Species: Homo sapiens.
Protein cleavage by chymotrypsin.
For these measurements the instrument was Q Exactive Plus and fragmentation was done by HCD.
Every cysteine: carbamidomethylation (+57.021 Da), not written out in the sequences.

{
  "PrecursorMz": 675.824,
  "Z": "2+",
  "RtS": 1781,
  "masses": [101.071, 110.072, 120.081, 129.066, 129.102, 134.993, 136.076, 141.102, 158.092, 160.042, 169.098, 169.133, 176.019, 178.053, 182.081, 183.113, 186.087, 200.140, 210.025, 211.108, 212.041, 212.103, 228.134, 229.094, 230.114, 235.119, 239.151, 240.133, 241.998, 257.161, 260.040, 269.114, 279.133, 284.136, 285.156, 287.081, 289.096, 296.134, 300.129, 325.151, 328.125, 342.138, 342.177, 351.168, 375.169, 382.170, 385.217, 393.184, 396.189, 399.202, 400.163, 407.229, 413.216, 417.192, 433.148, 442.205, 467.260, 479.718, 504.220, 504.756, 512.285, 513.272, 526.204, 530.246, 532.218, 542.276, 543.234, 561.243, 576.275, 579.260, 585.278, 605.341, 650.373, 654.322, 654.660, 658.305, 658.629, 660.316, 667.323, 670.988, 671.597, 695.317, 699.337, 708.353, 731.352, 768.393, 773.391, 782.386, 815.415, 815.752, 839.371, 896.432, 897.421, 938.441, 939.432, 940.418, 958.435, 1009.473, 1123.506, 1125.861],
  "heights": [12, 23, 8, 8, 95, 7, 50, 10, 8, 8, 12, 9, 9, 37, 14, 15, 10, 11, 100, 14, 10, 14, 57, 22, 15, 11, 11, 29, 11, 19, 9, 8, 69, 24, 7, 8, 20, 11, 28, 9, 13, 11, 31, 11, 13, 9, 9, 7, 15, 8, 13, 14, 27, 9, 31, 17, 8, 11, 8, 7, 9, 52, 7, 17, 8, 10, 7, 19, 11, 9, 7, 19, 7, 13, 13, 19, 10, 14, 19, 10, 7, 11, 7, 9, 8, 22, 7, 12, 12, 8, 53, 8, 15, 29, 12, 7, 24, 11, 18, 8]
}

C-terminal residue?
Tyrosine [Y].

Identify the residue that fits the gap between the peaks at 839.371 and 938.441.
The interval measures 99.070 and matches valine (V), residue mass 99.068.

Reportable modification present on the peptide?
No.

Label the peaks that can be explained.
* 182.08 = y1
* 279.13 = y2
* 407.23 = y3
* 695.32 = y5
* 839.37 = y7
* 938.44 = y8
* 1009.47 = y9
* 228.13 = b2
* 342.18 = b3
* 413.22 = b4
* 512.29 = b5
* 211.11 = b2-NH3
* 325.15 = b3-NH3
* 396.19 = b4-NH3
* 200.14 = a2
* 385.22 = a4
* 285.16 = int NAV
* 300.13 = int NNA
* 399.20 = int NNAV
* 417.19 = int CQK
* 433.15 = int GSCQ
* 504.22 = int SCQK
* 101.07 = imm Q
* 136.08 = imm Y

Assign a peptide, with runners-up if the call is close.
{"LNNAVGSCQKPY": 0.99}